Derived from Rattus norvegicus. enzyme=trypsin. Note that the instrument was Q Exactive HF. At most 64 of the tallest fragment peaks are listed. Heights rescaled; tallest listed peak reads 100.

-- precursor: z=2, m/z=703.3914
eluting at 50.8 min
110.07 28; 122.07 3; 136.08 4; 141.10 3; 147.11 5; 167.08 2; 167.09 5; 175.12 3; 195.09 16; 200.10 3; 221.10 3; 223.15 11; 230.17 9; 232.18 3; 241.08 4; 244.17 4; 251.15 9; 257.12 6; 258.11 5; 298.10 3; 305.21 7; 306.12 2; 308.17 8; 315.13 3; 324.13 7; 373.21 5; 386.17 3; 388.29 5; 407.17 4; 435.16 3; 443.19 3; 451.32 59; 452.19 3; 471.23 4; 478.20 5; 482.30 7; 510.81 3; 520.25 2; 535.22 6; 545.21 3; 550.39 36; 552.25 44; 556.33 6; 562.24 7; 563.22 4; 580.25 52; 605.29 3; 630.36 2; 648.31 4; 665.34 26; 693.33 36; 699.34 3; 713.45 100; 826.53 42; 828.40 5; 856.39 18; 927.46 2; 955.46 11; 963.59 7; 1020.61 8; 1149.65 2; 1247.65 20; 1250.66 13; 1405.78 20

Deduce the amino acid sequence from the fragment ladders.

Precursor at m/z 703.3914 and 2+, hence neutral mass 1404.768 Da.

y series, C-terminal residue first, counted from water plus a proton (19.018):
y1 451.32: +432.30 = K(+304.21)
y2 550.39: +99.07 = V
y3 713.45: +163.06 = Y
y4 826.53: +113.08 = L/I
y5 963.59: +137.06 = H
y6 1020.61: +57.02 = G
y7 1149.65: +129.04 = E
The gap from the last y ion to the whole peptide (MH+) is 256.13, which corresponds to tentatively Q + Q

b ladder as read from the N-terminus, with a proton (1.007) as the base:
b 257.12: +256.11 = tentatively Q + Q
b 386.17: +129.05 = E
b 443.19: +57.02 = G
b 580.25: +137.06 = H
b 693.33: +113.08 = L/I
b 856.39: +163.06 = Y
b 955.46: +99.07 = V
End of the b ladder to MH+ - H2O: 432.30 = K(+304.21)

What the steps support is {256.11}EGHLYVK(tmtpro); they leave the rest open. I and L are not distinguished.

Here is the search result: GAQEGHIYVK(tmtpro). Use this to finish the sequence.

256.11 = GAQ (calculated 256.117)
Whole peptide: calculated 1404.769 Da, measured 1404.768.

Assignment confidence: 0.99
What each peak is: Imm-H (110.07), Imm-Y (136.08), internal GH-CO (167.09), internal GH (195.09), internal AQ (200.10), internal HI-CO (223.15), internal HI (251.15), b3 (257.12), internal QE (258.11), cleaved tag (305.21), internal EGH-H2O (306.12), internal GHI (308.17), internal QEG (315.13), internal EGH (324.13), b4 (386.17), b5 (443.19), y1 (451.32), internal QEGH (452.19), internal GHIY (471.23), y5²⁺ (482.30), y6²⁺ (510.81), y2 (550.39), a6 (552.25), b6-H2O (562.24), b6-NH3 (563.22), b6 (580.25), y8-H2O²⁺ (630.36), a7 (665.34), b7 (693.33), y3 (713.45), y4 (826.53), a8 (828.40), b8 (856.39), a9 (927.46), b9 (955.46), y5 (963.59), y6 (1020.61), y7 (1149.65), p (1405.78)